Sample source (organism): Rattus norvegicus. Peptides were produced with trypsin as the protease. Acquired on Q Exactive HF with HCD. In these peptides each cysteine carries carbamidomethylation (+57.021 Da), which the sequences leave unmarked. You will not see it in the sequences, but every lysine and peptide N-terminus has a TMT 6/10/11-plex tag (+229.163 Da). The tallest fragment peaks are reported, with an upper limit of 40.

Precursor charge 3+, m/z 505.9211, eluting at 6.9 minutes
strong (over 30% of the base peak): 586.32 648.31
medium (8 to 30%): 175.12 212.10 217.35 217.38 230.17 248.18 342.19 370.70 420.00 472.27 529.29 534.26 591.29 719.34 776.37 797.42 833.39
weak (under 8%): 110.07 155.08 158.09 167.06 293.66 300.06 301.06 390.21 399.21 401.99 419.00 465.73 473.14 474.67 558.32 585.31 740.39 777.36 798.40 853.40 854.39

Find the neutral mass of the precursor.
Neutral mass: 1514.741 Da; formula: (m/z − 1.00728) × 3.

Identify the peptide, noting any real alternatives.
GGAGGGPGGAGGGSSQR
Conf.: 0.99
Alternative assignments: none found

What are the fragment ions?
GP internal 155.08; y1-NH3 158.09; y1 175.12; GGP internal 212.10; intact tag 230.17; y11(2+) 465.73; b4 472.27; b5 529.29; y5 534.26; a6 558.32; b6 586.32; y6 591.29; y7 648.31; y8 719.34; b8 740.39; y9 776.37; b9 797.42; y10 833.39

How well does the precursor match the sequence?
From the calculated m/z, 505.9202, an error of +1.7 ppm follows.

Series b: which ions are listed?
b4, b5, b6, b8 and b9.

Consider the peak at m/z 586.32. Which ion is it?
Identity of m/z 586.32: b6 - the first 6 residues (GGAGGG), charge 1+.

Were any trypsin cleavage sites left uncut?
Zero missed sites.